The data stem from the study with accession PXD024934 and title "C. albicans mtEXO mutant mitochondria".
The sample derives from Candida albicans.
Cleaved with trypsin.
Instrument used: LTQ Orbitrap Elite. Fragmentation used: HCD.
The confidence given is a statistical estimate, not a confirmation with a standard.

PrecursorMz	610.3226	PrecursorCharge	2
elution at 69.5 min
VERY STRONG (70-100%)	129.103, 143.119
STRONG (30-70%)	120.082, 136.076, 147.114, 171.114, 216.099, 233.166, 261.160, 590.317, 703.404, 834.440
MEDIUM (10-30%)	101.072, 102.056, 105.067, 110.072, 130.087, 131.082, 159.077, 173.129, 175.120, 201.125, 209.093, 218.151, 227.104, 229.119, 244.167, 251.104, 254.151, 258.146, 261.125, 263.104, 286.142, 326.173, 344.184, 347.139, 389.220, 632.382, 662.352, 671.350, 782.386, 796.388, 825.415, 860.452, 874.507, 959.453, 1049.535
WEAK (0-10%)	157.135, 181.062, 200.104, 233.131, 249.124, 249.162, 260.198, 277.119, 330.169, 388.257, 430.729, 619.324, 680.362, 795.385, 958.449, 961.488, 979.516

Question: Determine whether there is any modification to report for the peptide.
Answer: No.

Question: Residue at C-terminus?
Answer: Lysine, K.

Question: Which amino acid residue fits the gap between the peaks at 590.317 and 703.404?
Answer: The separation is 113.087, consistent with leucine or isoleucine (L/I) at residue mass 113.084.

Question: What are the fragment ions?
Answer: y1 = 147.114; y2 = 218.151; y4 = 388.257; y6 = 590.317; y7 = 703.404; y8 = 834.440; y10 = 1049.535; b2 = 171.114; b3 = 258.146; y1-H2O = 129.103; y1-NH3 = 130.087; y2-NH3 = 201.125; a2 = 143.119; DAV internal = 286.142; SQM internal = 347.139; Q immonium = 101.072

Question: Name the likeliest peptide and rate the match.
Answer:
#1 AVSQMISDAVAK, probability 0.99

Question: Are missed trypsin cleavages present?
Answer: Missed sites: 0.

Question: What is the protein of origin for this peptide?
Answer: Exportin (CRM1, A0A1D8PRR9), residues 728 to 739.

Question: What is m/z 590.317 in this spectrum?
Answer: m/z 590.317 corresponds to y6, i.e. the last 6 residues (SDAVAK), charge 1+.